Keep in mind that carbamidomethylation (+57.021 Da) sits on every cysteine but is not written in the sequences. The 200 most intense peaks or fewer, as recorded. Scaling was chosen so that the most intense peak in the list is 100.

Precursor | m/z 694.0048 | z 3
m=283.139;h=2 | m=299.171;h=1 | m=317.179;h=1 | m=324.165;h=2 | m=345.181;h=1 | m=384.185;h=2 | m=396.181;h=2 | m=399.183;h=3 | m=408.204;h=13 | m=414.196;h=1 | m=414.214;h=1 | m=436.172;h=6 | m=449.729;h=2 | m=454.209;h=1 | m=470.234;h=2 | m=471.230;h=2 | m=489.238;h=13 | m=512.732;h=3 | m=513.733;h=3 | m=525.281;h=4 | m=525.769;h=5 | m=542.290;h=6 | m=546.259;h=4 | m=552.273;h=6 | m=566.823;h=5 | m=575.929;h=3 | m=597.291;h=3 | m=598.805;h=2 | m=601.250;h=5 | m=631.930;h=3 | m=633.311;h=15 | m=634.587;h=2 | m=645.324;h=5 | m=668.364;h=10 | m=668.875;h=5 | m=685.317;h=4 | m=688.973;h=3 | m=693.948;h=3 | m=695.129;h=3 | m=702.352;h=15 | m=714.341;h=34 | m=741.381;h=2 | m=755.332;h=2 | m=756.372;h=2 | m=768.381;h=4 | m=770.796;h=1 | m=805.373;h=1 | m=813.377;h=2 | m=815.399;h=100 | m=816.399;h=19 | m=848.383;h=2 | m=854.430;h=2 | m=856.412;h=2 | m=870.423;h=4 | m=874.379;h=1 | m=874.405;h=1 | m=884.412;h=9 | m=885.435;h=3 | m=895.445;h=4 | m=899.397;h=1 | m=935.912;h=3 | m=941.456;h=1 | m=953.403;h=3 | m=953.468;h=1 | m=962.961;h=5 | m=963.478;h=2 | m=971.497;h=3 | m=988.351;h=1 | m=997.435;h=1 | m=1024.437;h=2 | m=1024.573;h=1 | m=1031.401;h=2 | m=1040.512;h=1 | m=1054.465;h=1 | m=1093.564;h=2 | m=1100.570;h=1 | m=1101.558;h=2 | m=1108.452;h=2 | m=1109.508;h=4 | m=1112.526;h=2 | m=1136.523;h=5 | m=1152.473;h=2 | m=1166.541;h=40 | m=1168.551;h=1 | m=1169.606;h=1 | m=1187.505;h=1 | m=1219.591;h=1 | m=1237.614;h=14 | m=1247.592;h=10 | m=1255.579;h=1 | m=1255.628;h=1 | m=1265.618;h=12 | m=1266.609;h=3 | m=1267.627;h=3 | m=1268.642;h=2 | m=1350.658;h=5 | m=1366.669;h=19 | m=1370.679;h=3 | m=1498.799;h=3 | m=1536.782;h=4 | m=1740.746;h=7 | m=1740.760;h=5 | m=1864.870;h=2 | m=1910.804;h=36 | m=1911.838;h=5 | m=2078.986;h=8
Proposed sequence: GDKGDAGLP(+15.99)GPQGVP(+15.99)GGVGSP(+15.99)GR
Estimated confidence: 0.75
Also possible: -
Peak identities:
- 489.24: y5
- 645.32: y7
- 702.35: y8
- 815.40: y9
- 408.20: y9(2+)
- 971.50: y11
- 598.81: y13(2+)
- 1366.67: y15
- 1536.78: y17
- 601.25: b7
- 714.34: b8
- 414.20: b9(2+)
- 884.41: b10
- 1109.51: b12
- 1166.54: b13
- 1265.62: b14
- 633.31: b14(2+)
- 414.21: y4-18
- 471.23: y5-18
- 685.32: y8-17
- 283.14: b3-18
- 546.26: b12-18(2+)
- 1247.59: b14-18
- 856.41: a10
- 1237.61: a14
- 1040.51: precursor(2+)
- 384.19: int P(+15.99)GGVG
- 816.40: y9 isotope

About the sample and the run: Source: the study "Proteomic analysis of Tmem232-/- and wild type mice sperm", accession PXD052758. The material is from Mus musculus. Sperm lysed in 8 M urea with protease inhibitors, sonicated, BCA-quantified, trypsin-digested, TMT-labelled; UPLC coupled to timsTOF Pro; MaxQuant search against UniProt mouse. Recorded for this sample: material: sperm from caudal epididymis; time: 8 weeks old; multiplexed genotypes: Tmem232 knockout and wild type. Digestion: trypsin. Acquisition instrument: timsTOF Pro. Fragments with a clear isotope pattern were recalculated as singly charged ions.